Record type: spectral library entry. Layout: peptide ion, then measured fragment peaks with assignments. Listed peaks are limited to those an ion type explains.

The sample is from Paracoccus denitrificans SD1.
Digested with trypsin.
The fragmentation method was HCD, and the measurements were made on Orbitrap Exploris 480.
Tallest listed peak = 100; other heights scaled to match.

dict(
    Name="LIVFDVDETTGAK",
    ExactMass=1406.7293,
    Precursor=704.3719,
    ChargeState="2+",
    m_z=[120.081,129.102,147.113,185.164,199.180,213.160,218.150,219.149,227.175,247.144,263.103,275.171,326.244,362.170,376.219,475.255,477.266,606.311,721.336,820.404,917.421,918.401,935.431,1064.490,1082.499,1163.552,1181.569,1294.646],
    relInt=[11,2,3,4,100,4,2,17,97,7,3,6,14,11,9,2,10,11,22,22,2,2,45,2,66,2,58,2],
    ion=["imm. F","y1-H2O","y1","internal-IV-CO","a2","internal-IV","y2","internal-VF-CO","b2","internal-VF","internal-FD","y3","b3","internal-VFD","y4","internal-IVFD","y5","y6","y7","y8","y9-H2O","y9-NH3","y9","y10-H2O","y10","y11-H2O","y11","y12"]
)
Match confidence: firm, 99%